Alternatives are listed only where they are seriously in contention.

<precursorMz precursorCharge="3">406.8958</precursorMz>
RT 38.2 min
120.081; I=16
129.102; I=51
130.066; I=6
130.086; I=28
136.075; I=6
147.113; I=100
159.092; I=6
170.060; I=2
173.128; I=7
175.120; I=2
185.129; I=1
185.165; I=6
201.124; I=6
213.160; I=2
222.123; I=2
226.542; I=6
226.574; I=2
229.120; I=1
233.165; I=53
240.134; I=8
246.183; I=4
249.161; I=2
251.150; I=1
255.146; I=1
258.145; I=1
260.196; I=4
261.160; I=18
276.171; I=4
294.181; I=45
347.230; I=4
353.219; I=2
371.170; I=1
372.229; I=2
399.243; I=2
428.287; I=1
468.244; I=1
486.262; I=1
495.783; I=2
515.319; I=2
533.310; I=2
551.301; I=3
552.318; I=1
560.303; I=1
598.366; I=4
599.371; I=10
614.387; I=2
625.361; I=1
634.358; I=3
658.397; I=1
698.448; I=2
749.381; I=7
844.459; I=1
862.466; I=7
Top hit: VEKIDTWTVK
Posterior probability: 99%
Formula: C56H91N13O17
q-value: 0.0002
Organism: Fervidobacterium pennivorans
Observed mass: 1217.666 Da
Stretches of unproven order: none
Annotated peaks:
147.113	y1
129.102	y1-18
130.086	y1-17
862.466	y7
749.381	y6
159.092	W immonium
201.124	a2
246.183	y2
347.230	y3
634.358	y5
551.301	y9-18^2
495.783	y8^2
533.310	y4
844.459	y7-18
229.120	b2
560.303	y9^2

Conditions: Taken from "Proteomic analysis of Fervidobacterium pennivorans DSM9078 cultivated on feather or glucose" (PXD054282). The sample was obtained from Fervidobacterium pennivorans DSM 9078. The sample: strain: DSM 9078; genome: CP003260. The digesting enzyme was trypsin. The data come from Orbitrap Exploris 480.